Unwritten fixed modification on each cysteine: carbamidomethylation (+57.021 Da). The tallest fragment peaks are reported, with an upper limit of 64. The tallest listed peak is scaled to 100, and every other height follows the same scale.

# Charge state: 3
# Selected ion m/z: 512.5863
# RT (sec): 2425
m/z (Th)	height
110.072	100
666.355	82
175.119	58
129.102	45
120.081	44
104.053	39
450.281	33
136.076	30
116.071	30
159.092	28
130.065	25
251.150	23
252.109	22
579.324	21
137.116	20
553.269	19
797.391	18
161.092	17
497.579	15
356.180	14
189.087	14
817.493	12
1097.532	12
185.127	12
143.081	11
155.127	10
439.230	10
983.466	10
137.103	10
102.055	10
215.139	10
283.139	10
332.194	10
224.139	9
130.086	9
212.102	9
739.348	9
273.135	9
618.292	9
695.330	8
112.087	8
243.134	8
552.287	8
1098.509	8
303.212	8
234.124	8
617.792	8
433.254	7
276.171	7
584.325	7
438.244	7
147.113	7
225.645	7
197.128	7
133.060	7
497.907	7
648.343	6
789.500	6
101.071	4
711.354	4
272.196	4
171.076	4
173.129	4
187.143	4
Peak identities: 175.119 y1 +R, 303.212 y2 +K, 450.281 y3 +F, 225.645 y3²⁺, 579.324 y4 +E, 666.355 y5 +S, 797.391 y6 +M, 983.466 y7 +W, 617.792 y9²⁺ +HN, 189.087 b2 +ST, 439.230 b4 +LH, 553.269 b5 +N, 739.348 b6 +W, 433.254 y3-NH3, 648.343 y5-H2O, 171.076 b2-H2O, 161.092 a2, 711.354 a6, 187.143 internal-TL-CO, 197.128 internal-TL-H2O, 215.139 internal-TL, 251.150 internal-LH, 252.109 internal-HN, 276.171 internal-FK, 102.055 Imm-E, 104.053 Imm-M, 110.072 Imm-H, 112.087 Imm-R-NH3, 120.081 Imm-F, 159.092 Imm-W, 618.292 y9²⁺+i
Assignment: STLHNWMSEFKR
Probability correct: 99%
Modifications: none
Formula: C68H102N20O19S
Theoretical neutral mass: 1534.7351 Da
Mass error: +1.3 ppm
Intensity explained: 62%
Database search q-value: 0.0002
Protein: SWI/SNF-related matrix-associated actin-dependent regulator of chromatin subfamily A member 5 (SMARCA5, O60264)
Location: 239-250
Taxon: Homo sapiens
Order not fixed by the main ion series: S1-T2

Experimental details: Sample origin: Homo sapiens. Sample details: strain: HEK293T; material: nuclear extract pull-down; extract: mononucleosome pull-down, in-gel digest; bait: H2AK119ub1 mononucleosome and unmodified H2A mononucleosome mixed. Protein cleavage by trypsin. Run on Q Exactive, fragmented with HCD.